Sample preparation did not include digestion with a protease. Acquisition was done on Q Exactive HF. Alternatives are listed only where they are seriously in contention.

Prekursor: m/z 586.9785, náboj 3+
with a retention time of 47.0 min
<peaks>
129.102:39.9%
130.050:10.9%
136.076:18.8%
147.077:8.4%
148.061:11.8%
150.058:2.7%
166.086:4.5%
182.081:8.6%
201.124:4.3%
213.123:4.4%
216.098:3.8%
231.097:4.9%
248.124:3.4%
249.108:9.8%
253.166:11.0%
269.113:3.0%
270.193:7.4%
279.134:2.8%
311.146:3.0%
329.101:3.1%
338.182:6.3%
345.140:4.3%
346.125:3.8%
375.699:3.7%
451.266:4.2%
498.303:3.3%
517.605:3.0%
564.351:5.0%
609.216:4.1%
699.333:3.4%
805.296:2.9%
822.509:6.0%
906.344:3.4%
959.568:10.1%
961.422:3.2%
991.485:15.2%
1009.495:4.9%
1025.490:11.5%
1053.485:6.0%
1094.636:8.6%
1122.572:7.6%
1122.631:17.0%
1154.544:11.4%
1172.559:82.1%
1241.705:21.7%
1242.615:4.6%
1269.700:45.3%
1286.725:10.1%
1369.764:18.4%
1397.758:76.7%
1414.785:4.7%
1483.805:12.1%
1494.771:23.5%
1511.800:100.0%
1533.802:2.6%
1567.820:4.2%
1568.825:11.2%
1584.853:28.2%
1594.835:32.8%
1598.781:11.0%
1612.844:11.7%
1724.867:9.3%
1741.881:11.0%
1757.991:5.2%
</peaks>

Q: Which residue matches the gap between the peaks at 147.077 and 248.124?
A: That is a gap of 101.047, so it matches threonine (T) (residue mass 101.048).

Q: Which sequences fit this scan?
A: IRPLWRHYFQNTQ (99%)

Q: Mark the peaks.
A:
* 130.05 = y1-NH3
* 136.08 = Y immonium
* 147.08 = y1
* 216.10 = internal NT
* 231.10 = y2-NH3
* 248.12 = y2
* 253.17 = b2-NH3
* 270.19 = b2
* 345.14 = y3-NH3
* 822.51 = b6
* 959.57 = b7
* 1094.64 = a8
* 1122.63 = b8
* 1241.71 = a9
* 1269.70 = b9
* 1369.76 = a10
* 1397.76 = b10
* 1483.81 = a11
* 1494.77 = b11-NH3
* 1511.80 = b11
* 1584.85 = a12
* 1594.84 = b12-H2O
* 1612.84 = b12

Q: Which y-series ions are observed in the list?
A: y1 and y2.

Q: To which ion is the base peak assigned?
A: The peak at m/z 1511.800 is b11: the first 11 residues (IRPLWRHYFQN), charge 1+.